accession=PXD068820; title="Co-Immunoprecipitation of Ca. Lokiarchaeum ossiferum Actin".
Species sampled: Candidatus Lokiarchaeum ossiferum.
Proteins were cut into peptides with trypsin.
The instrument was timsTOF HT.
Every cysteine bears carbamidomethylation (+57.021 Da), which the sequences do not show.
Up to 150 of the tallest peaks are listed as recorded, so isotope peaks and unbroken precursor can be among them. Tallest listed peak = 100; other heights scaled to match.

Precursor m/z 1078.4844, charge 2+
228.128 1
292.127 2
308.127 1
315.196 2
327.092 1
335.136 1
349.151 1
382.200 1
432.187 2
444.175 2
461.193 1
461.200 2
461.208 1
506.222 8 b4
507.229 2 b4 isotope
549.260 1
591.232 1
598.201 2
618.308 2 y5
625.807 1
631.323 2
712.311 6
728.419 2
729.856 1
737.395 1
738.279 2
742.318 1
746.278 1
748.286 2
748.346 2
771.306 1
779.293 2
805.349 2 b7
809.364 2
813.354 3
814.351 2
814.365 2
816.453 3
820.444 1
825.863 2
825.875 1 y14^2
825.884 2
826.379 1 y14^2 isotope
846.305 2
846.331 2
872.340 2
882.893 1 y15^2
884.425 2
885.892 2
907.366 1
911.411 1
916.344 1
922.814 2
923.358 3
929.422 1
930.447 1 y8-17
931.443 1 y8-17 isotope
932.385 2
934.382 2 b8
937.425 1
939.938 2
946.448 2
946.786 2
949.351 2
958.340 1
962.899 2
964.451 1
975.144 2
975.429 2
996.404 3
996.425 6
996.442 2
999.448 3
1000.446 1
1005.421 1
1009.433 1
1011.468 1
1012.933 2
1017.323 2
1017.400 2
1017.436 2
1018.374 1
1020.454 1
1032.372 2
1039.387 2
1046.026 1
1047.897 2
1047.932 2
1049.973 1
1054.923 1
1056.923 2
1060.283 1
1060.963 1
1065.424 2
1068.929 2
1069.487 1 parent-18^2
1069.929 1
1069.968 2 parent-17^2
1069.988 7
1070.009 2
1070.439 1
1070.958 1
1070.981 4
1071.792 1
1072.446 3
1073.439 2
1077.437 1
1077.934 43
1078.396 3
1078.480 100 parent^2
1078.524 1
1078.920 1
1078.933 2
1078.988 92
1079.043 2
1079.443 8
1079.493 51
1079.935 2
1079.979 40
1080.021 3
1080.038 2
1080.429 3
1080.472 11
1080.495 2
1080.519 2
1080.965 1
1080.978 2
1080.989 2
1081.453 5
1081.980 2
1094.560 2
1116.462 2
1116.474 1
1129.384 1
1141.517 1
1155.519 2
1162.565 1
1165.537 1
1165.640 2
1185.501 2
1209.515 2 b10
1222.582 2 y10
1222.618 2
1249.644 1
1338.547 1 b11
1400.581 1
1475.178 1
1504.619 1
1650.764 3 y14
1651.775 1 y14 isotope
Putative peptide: YDINPDSEQFESLNEVEK, 90%
Mods: none | Formula: C93H138N22O37 | Monoisotopic mass: 2154.9593 Da | Error: -2.4 ppm | Share of listed intensity explained: 22% | Bonds covered: 7 of 17 | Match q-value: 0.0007 | Protein match: histidine kinase (NEF87_003512, A0ABY6HY10) | Protein's organism: Candidatus Lokiarchaeum | Measured neutral mass: 2154.954 Da | Stretches of unproven order: Y1-I3, P5-S7, Q9-F10, S12-L13, N14-K18